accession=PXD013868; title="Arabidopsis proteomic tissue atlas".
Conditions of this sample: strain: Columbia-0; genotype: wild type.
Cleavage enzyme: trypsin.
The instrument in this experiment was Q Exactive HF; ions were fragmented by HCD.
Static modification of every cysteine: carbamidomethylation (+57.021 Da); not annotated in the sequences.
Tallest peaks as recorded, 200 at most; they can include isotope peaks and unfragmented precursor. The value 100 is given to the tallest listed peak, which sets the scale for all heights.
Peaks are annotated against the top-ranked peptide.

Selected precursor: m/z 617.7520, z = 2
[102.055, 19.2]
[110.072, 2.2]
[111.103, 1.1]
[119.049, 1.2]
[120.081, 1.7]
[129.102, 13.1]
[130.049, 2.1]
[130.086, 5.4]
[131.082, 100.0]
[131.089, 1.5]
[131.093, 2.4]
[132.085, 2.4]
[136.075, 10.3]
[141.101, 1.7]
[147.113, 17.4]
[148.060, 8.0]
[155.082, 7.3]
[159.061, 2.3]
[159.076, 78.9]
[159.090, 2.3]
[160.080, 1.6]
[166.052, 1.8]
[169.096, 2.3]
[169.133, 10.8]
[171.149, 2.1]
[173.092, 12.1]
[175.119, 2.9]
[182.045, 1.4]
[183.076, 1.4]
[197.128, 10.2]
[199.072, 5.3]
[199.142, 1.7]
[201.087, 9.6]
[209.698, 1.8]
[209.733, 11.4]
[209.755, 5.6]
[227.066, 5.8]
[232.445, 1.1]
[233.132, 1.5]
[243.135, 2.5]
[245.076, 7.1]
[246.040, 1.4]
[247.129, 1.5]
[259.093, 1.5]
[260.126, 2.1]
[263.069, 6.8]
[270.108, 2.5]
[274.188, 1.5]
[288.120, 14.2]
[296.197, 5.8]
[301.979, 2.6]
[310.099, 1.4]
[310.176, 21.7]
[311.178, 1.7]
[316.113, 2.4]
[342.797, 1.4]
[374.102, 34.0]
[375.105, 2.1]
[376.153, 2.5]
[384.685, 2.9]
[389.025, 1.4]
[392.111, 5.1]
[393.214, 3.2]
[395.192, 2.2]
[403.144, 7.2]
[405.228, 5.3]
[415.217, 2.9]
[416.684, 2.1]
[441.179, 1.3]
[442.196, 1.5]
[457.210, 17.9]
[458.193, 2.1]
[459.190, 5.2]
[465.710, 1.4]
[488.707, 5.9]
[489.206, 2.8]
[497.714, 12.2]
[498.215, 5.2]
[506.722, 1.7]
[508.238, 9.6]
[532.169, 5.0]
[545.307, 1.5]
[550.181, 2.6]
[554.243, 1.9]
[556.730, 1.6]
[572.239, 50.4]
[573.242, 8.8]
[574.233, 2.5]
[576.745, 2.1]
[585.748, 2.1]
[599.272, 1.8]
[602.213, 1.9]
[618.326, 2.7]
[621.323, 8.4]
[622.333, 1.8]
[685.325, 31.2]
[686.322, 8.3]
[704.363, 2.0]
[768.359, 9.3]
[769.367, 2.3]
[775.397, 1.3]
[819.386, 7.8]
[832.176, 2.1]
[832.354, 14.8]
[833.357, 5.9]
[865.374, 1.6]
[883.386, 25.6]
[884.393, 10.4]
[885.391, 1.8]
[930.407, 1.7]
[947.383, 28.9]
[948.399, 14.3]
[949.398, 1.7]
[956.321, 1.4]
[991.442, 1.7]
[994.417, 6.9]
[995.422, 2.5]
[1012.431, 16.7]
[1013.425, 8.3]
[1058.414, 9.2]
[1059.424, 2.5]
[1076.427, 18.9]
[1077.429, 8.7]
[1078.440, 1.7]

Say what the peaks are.
| m/z | ion |
|---|---|
| 147.113 | y1 |
| 310.176 | y2 |
| 457.210 | y3 |
| 572.239 | y4 |
| 685.325 | y5 |
| 832.354 | y6 |
| 416.684 | y6^2 |
| 947.383 | y7 |
| 1076.427 | y8 |
| 574.233 | y9^2 |
| 159.076 | b2 |
| 288.120 | b3 |
| 403.144 | b4 |
| 550.181 | b5 |
| 129.102 | y1-18 |
| 130.086 | y1-17 |
| 393.214 | y3-64 |
| 508.238 | y4-64 |
| 621.323 | y5-64 |
| 768.359 | y6-64 |
| 384.685 | y6-64^2 |
| 883.386 | y7-64 |
| 1012.431 | y8-64 |
| 1058.414 | y8-18 |
| 270.108 | b3-18 |
| 532.169 | b5-18 |
| 131.082 | a2 |
| 260.126 | a3 |
| 585.748 | p-64^2 |
| 173.092 | AE-28 internal |
| 183.076 | AE-18 internal |
| 201.087 | AE internal |
| 227.066 | ED-18 internal |
| 245.076 | ED internal |
| 263.069 | DM[Oxidation] internal |
| 316.113 | AED internal |
| 374.102 | EDM[Oxidation]-18 internal |
| 376.153 | DM[Oxidation]I internal |
| 392.111 | EDM[Oxidation] internal |
| 102.055 | E immonium |
| 136.075 | Y immonium |
| 131.089 | y1-17 M+1 |
| 132.085 | a2 M+1 |
| 160.080 | b2 M+1 |
| 311.178 | y2 M+1 |
| 375.105 | EDM[Oxidation]-18 internal M+1 |
| 573.242 | y4 M+1 |
| 686.322 | y5 M+1 |
| 769.367 | y6-64 M+1 |
| 833.357 | y6 M+1 |
| 884.393 | y7-64 M+1 |
| 885.391 | y7-64 M+2 |
| 1013.425 | y8-64 M+1 |
| 1059.424 | y8-18 M+1 |
| 1077.429 | y8 M+1 |
| 1078.440 | y8 M+2 |

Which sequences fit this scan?
1. SAEDM[Oxidation]IDM[Oxidation]YK: 99%

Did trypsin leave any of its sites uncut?
None.

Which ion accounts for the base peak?
Peak at m/z 131.082, assigned a2: the first 2 residues (SA), charge 1+, minus CO.

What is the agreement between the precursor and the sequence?
The theoretical value, m/z 617.7519, yields a relative error of +0.1 ppm.